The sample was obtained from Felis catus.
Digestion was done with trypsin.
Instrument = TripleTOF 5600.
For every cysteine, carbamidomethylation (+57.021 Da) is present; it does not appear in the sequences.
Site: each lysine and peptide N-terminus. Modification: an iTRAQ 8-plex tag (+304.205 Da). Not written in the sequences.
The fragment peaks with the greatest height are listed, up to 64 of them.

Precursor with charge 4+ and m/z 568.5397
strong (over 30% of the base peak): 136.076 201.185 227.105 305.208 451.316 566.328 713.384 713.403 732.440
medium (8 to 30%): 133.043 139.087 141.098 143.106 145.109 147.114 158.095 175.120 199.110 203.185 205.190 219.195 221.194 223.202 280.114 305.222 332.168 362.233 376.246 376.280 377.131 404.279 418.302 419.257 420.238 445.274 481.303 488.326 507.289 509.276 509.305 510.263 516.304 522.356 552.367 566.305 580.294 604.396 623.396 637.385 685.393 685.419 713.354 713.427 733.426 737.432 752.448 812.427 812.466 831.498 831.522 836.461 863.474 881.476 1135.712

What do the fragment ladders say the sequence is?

The 4+ precursor ion, m/z 568.5397, has neutral mass 2270.130 Da.

The y ladder begins at 19.018 (water plus a proton) and is read from the C-terminus:
y1 451.316: +432.298 = K(+304.21)
y2 552.367: +101.051 = T
y3 623.396: +71.029 = A
y4 752.448: +129.052 = E
y5 881.476: +129.028 = E
How far from the last y ion to MH+? 1389.66 = an open gap

b series | from N-terminus | start H+ (1.007):
b1 362.233: +361.226 = G with the terminal +304.21
b2 509.305: +147.072 = F
b3 566.328: +57.023 = G
b4 713.384: +147.056 = F
b5 812.466: +99.082 = V

Across the two ladders, b 812.466 to the complement of y 881.476: 578.20 = an open gap

Together the steps give GFGFV[578.20 Da]EEATK, with each open stretch written as its mass.

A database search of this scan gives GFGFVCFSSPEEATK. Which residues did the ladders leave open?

578.20 Da is C(cam)FSSP, whose residues add up to 578.216.
Total: 2270.150 Da calculated, 2270.130 Da from the precursor.

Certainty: 99%
Fragment annotation:
y1	451.316
b3	566.328
b4	713.384
b1	362.233
a4	685.393
y2	552.367
b5	812.466
b2	509.305
immonium C(cam)	133.043
a2	481.303
y5	881.476
y5-H2O	863.474
y4	752.448
y3	623.396